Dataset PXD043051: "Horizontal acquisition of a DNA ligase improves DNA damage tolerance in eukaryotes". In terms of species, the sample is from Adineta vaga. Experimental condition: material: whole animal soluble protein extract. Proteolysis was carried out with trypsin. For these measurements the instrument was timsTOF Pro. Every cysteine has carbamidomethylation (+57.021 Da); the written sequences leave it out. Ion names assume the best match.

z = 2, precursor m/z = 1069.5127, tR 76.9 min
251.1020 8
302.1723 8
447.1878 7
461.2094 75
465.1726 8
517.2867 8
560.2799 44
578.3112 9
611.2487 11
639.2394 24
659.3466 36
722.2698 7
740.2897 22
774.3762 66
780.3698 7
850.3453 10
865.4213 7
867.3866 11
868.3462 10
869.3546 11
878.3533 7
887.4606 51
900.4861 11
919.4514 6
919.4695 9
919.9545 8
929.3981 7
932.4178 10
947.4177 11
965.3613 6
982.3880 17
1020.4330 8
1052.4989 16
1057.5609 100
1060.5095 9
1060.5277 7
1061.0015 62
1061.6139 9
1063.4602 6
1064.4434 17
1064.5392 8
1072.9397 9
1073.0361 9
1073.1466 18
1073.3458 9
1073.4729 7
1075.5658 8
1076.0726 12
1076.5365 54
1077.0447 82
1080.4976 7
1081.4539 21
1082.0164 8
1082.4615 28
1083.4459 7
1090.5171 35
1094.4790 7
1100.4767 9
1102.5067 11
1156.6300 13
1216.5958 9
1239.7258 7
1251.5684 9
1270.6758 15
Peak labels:
251.1020: int(SY)
461.2094: y(4)
560.2799: y(5)
611.2487: a(5)
639.2394: b(5)
659.3466: y(6)
722.2698: b(6)-H2O
740.2897: b(6)
774.3762: y(7)
850.3453: b(7)-H2O
868.3462: b(7)
887.4606: y(8)
965.3613: b(8)-NH3
982.3880: b(8)
1057.5609: y(10)
1060.5095: parent-H2O^2
1061.0015: parent-NH3^2
1081.4539: b(9)
1082.4615: b(9) isotope
1156.6300: y(11)
1251.5684: b(11)
1270.6758: y(12)
Candidates:
#1 W(ox)DASYTQNVGLLDVVGNDR	70%